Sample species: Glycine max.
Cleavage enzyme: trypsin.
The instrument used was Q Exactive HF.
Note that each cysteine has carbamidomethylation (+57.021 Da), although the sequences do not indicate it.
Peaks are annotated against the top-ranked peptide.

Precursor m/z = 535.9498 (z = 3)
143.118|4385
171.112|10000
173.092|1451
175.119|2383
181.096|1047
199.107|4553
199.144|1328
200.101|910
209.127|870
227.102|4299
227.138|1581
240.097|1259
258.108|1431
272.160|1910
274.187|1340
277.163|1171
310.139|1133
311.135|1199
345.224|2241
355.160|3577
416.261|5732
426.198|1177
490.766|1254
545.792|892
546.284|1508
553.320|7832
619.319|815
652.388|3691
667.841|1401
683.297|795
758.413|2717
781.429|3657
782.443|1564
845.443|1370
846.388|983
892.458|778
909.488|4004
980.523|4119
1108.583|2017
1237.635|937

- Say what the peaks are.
  y(1) = 175.119 | y(2) = 274.187 | y(3) = 345.224 | y(4) = 416.261 | y(5) = 553.320 | y(5)²⁺ = 277.163 | y(6) = 652.388 | y(7) = 781.429 | y(8) = 909.488 | y(9) = 980.523 | y(9)²⁺ = 490.766 | y(10) = 1108.583 | y(11) = 1237.635 | y(11)²⁺ = 619.319 | y(12)²⁺ = 667.841 | b(2) = 171.112 | b(3) = 272.160 | y(8)-NH3 = 892.458 | y(10)-H2O²⁺ = 545.792 | y(10)-NH3²⁺ = 546.284 | a(2) = 143.118 | int. AT = 173.092 | int. TP-H2O = 181.096 | int. TP = 199.107 | int. QA = 200.101 | int. PE = 227.102 | int. EQ-H2O = 240.097 | int. EQ = 258.108 | int. PEQ = 355.160 | int. PEQA = 426.198 | int. PEQAQE = 683.297

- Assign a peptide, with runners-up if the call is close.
  * VATPEQAQEVHAAVR | confident, 99%